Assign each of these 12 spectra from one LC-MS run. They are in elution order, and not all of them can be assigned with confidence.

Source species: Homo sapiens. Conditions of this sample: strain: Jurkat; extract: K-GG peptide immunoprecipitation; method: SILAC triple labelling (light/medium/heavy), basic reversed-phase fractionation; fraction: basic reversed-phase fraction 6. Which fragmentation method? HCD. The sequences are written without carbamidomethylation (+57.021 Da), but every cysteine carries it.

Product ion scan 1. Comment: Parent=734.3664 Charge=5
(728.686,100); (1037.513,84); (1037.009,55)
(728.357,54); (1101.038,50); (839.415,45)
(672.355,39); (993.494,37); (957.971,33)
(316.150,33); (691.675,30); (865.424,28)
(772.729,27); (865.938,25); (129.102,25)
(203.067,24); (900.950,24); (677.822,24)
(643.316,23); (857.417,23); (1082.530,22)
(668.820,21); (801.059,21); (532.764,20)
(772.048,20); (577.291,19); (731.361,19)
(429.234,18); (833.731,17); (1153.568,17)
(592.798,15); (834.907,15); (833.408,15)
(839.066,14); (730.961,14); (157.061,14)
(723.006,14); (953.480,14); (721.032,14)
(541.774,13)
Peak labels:
ion	m/z
b2	203.067
b3	316.150
b4	429.234
b10-H2O++	532.764
b10++	541.774
b11++	577.291
b13-H2O++	668.820
b6	672.355
b13++	677.822
y19+++	691.675
p-NH3^5	730.961
y21+++	772.048
y22+++	801.059
b16-NH3++	833.408
y23+++	839.066
y15++	865.424
y16++	900.950
b9	953.480
y17++	957.971
y18++	993.494
y19++	1037.009
y19++ isotope	1037.513
b10	1082.530
y20++	1101.038
b11	1153.568
Ranking:
1) SDILKDPPSEANSIQSANATTKTSETN[+0.9840]HTSRPRL (80%)
2) SDILKDPPSEANSIQSAN[+0.9840]ATTKTSETNHTSRPRL (5%)
Taxon: Homo sapiens

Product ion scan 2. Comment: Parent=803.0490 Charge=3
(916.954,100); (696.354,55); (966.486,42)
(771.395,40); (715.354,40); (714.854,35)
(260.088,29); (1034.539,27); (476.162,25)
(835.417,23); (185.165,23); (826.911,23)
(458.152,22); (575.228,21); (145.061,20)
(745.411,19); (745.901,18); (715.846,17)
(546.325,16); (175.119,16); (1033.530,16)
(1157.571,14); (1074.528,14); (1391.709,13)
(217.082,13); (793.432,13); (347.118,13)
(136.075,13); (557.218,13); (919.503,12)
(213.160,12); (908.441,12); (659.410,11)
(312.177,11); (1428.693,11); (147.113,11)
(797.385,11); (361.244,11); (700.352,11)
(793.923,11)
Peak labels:
ion	m/z
imm Y	136.075
b2	145.061
int. SE	217.082
b3	260.088
b4	347.118
b5-H2O	458.152
b5	476.162
b6-H2O	557.218
b6	575.228
y12++	714.854
y12++ isotope	715.354
y13++	771.395
p-NH3+++	797.385
y14-NH3++	826.911
y14++	835.417
y15-NH3++	908.441
y15++	916.954
y16++	966.486
y18++	1074.528
y12	1428.693
Ranking:
1) SGDSEVYQLGDVSQ[+0.9840]KTTWHRI (90%)
Taxon: Homo sapiens

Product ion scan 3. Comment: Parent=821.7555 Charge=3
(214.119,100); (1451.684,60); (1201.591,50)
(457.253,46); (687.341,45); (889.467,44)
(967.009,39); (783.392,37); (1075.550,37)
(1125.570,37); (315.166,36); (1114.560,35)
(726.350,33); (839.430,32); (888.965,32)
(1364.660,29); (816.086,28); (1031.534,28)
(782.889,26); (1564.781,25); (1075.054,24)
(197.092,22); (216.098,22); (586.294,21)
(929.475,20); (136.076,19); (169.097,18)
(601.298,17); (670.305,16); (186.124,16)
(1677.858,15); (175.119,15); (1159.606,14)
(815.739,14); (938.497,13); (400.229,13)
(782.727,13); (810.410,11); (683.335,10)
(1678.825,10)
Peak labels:
ion	m/z
imm Y	136.076
a2	186.124
b2-NH3	197.092
b2	214.119
b3	315.166
y11++	601.298
b7-NH3	670.305
y6-NH3	683.335
y13++	726.350
y14++	782.889
y7-H2O	783.392
p-H2O+++	815.739
p-NH3+++	816.086
y15++	839.430
y16++	888.965
y16++ isotope	889.467
y8	929.475
y17++	938.497
y18++	967.009
y19++	1031.534
y20++	1075.054
y20++ isotope	1075.550
y10	1114.560
y21++	1125.570
y11	1201.591
y12	1364.660
y13	1451.684
y14	1564.781
y15	1677.858
Ranking:
1) VNTSEGVVLLSYSGQKTEGPQ[+0.9840]RI (50%)
2) VNTSEGVVLLSYSGQ[+0.9840]KTEGPQRI (35%)
Taxon: Homo sapiens

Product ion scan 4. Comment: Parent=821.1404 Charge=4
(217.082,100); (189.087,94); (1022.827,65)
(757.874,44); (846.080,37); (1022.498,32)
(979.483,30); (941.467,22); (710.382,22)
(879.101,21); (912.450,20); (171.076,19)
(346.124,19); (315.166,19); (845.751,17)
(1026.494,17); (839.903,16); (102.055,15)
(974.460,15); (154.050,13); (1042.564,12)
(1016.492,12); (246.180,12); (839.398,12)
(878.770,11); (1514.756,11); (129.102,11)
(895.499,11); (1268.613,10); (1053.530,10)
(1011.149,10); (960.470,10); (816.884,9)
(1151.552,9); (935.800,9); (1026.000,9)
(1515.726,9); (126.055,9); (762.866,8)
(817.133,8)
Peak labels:
ion	m/z
imm E	102.055
a2	189.087
b2	217.082
b3	346.124
y13-NH3++	757.874
p-NH3++++	816.884
p-NH3++++ isotope	817.133
y21+++	845.751
y21+++ isotope	846.080
y22+++	878.770
y22+++ isotope	879.101
y23+++	912.450
y24+++	941.467
y16++	960.470
y25+++	979.483
y26+++	1022.498
y26+++ isotope	1022.827
y17++	1026.000
y17++ isotope	1026.494
y13-NH3	1514.756
Ranking:
1) SEENSTVFSHLMKYPCN[+0.9840]TFGKPHTEVKI (75%)
2) SEEN[+0.9840]STVFSHLMKYPCNTFGKPHTEVKI (10%)
Taxon: Homo sapiens

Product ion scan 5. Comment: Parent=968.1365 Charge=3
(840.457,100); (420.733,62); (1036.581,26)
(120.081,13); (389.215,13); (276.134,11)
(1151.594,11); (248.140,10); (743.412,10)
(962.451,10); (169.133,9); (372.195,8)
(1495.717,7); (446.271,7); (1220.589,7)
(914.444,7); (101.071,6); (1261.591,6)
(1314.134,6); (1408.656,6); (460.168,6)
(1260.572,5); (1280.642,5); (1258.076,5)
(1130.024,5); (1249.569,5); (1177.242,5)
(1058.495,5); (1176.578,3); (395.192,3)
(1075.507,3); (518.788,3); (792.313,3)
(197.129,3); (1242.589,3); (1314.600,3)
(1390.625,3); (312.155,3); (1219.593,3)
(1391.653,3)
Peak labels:
ion	m/z
a1	101.071
imm F	120.081
a2	248.140
b2	276.134
int. DPV	312.155
b3-NH3	372.195
b3	389.215
int. PPAE	395.192
y17++	914.444
p-NH3+++	962.451
b9-NH3	1058.495
b9	1075.507
b11-H2O	1242.589
b11	1260.572
y24++	1314.134
b12-NH3	1390.625
Ranking:
1) QFLQQDSDLGQFSQ[+0.9840]EDPVPPAEGKKL (45%)
2) QFLQQDSDLGQ[+0.9840]FSQEDPVPPAEGKKL (10%)

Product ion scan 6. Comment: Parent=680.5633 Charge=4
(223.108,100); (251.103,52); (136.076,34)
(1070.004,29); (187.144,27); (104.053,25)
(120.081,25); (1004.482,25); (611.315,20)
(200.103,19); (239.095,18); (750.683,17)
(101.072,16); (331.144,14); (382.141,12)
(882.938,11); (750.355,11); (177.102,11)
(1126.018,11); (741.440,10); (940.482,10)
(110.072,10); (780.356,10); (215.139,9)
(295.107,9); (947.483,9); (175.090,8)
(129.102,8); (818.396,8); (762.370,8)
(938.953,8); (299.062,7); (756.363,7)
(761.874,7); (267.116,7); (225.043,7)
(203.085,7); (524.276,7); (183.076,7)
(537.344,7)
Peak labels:
ion	m/z
imm Q	101.072
imm M	104.053
imm H	110.072
imm F	120.081
imm Y	136.076
int. MA-CO	175.090
int. AQ	200.103
int. MA	203.085
a2	223.108
b2	251.103
int. MAQ	331.144
b3	382.141
y19+++	756.363
y13++	761.874
y13++ isotope	762.370
y15++	882.938
y8	940.482
y17++	1004.482
y18++	1070.004
Ranking:
1) SYMAQMDQELAHTCISKSFTTRN (90%)
Taxon: Homo sapiens

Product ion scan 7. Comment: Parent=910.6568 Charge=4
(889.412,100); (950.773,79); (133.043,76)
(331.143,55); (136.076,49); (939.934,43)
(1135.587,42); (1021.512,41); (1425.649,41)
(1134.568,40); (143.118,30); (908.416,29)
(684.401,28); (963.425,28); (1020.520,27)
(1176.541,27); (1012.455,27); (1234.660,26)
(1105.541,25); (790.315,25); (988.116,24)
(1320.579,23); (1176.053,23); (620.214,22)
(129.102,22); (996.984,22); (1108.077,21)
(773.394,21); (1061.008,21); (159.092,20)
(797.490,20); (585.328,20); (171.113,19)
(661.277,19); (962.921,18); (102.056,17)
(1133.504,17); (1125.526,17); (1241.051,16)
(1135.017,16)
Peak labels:
ion	m/z
imm E	102.056
imm C(cam)	133.043
imm Y	136.076
a2	143.118
imm W	159.092
b2	171.113
b3	331.143
y5-H2O	585.328
b6	661.277
b7	790.315
y14++	889.412
y15++	939.934
y23+++	950.773
y17++	1061.008
y18++	1125.526
y19++	1176.053
y21++	1320.579
y23++	1425.649
Ranking:
1) GLCSGWEPICETEELTPKQ[+0.9840]DFYEEHQSQKI (45%)
2) GLCSGWEPICETEELTPKQDFYEEHQ[+0.9840]SQKI (25%)
3) GLCSGWEPICETEELTPKQDFYEEHQSQ[+0.9840]KI (20%)
Taxon: Homo sapiens

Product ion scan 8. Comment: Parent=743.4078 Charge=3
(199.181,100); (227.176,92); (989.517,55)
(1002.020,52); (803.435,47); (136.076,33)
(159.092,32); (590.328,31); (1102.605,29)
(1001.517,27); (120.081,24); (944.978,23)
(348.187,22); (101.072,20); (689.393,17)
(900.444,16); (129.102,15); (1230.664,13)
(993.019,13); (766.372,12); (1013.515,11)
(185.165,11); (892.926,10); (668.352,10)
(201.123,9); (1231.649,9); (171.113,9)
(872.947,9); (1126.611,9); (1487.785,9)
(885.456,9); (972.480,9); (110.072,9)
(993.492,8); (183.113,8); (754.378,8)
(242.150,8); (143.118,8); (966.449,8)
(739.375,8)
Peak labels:
ion	m/z
imm W	159.092
a2	199.181
b2	227.176
y15++	872.947
b9	885.456
y17++	944.978
y8	989.517
y18-NH3++	993.019
y18++	1001.517
y18++ isotope	1002.020
y9	1102.605
y10	1230.664
y13	1487.785
Ranking:
1) ILLGSEQGSLQLWN[+0.9840]VKSNKL (55%)
2) ILLGSEQGSLQLWNVKSN[+0.9840]KL (30%)
Taxon: Homo sapiens

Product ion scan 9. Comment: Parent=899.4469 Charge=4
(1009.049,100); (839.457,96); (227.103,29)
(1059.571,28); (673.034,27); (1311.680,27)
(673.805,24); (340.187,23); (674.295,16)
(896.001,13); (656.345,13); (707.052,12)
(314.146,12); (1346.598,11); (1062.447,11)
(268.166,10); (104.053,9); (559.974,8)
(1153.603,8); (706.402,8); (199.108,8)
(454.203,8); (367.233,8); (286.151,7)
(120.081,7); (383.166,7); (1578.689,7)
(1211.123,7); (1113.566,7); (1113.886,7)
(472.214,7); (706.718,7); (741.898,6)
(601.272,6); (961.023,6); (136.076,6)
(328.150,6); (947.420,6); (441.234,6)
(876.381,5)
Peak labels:
ion	m/z
imm M	104.053
imm F	120.081
int. TP	199.108
int. PE	227.103
int. PVA	268.166
a5	286.151
b5	314.146
int. TPE	328.150
int. PEL	340.187
int. PVAV	367.233
b6-H2O	383.166
int. FRH	441.234
b7-H2O	454.203
b7	472.214
y16+++	559.974
b8-H2O	601.272
y12++	656.345
y19+++	673.034
y20+++	706.718
y20+++ isotope	707.052
y16++	839.457
b10	876.381
y17++	896.001
b11	947.420
y19++	1009.049
y20++	1059.571
b12	1062.447
y22++	1153.603
y12	1311.680
b15	1346.598
b17	1578.689
Ranking:
1) GGAGASAFEQADLNGMTPELPVAVPSGPFRHEGLSK (90%)
Taxon: Homo sapiens

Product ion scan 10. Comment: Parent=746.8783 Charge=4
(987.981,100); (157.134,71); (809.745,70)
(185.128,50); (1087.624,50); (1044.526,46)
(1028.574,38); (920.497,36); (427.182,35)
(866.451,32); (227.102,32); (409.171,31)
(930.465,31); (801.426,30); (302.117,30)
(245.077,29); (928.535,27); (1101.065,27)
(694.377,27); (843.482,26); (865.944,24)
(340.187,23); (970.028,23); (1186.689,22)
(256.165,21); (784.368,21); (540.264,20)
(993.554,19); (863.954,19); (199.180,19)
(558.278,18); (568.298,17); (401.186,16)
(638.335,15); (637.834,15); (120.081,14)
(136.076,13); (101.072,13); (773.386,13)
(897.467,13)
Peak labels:
ion	m/z
int. PE	227.102
b2	245.077
b4-H2O	427.182
b5-H2O	540.264
b5	558.278
y10++	637.834
y10++ isotope	638.335
y11++	694.377
b7	784.368
y13++	801.426
y20+++	809.745
y14++	865.944
y14++ isotope	866.451
b8	897.467
y15++	930.465
y16++	987.981
y17++	1044.526
y18++	1101.065
Ranking:
1) EDLSLPELLDEEDVLQECKVVN[+0.9840]RKL (50%)
2) EDLSLPELLDEEDVLQ[+0.9840]ECKVVNRKL (40%)
Taxon: Homo sapiens

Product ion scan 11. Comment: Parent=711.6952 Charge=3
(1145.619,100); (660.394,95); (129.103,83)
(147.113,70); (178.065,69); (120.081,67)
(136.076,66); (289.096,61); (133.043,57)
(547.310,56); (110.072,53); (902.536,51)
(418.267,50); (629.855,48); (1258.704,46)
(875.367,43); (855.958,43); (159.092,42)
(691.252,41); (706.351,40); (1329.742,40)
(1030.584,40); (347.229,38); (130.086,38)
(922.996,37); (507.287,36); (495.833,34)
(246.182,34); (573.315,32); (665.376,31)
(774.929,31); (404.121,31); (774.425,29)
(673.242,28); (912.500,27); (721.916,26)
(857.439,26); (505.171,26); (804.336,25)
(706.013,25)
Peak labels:
ion	m/z
a1	133.043
imm W	159.092
b2	289.096
b3	404.121
b4	505.171
y9-NH3++	507.287
y10++	573.315
y11++	629.855
y6	660.394
y12++	665.376
b5-H2O	673.242
b5	691.252
p-NH3+++	706.013
p-NH3+++ isotope	706.351
y13++	721.916
b6	804.336
b7	875.367
y16++	922.996
y10	1145.619
y11	1258.704
y12	1329.742
Ranking:
1) CQDTWLALDQ[+0.9840]KLEASLKL (90%)
Taxon: Homo sapiens

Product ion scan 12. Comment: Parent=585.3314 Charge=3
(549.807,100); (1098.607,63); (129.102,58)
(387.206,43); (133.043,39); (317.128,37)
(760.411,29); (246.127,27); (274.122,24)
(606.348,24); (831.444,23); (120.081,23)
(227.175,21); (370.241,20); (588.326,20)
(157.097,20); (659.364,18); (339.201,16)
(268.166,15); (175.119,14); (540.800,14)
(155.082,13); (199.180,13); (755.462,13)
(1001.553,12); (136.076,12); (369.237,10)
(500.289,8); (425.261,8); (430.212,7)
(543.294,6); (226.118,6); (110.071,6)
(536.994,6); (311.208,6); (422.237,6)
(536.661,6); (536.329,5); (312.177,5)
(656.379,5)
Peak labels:
ion	m/z
imm H	110.071
a2	129.102
imm C(cam)	133.043
imm Y	136.076
int. PG	155.082
b2	157.097
y1	175.119
int. LL-CO	199.180
int. LL	227.175
int. CL-CO	246.127
int. IPG	268.166
int. CL	274.122
y2	312.177
b3	317.128
int. PGLA	339.201
int. CLL	387.206
y3	425.261
b4	430.212
int. CLLI	500.289
y10-H2O++	540.800
b5	543.294
y10++	549.807
y4	588.326
y11++	606.348
b6	656.379
y5	659.364
y6	760.411
y7	831.444
y9	1001.553
y10	1098.607
Ranking:
1) GVCLLIPGLATAYIHR (99%)
Taxon: Homo sapiens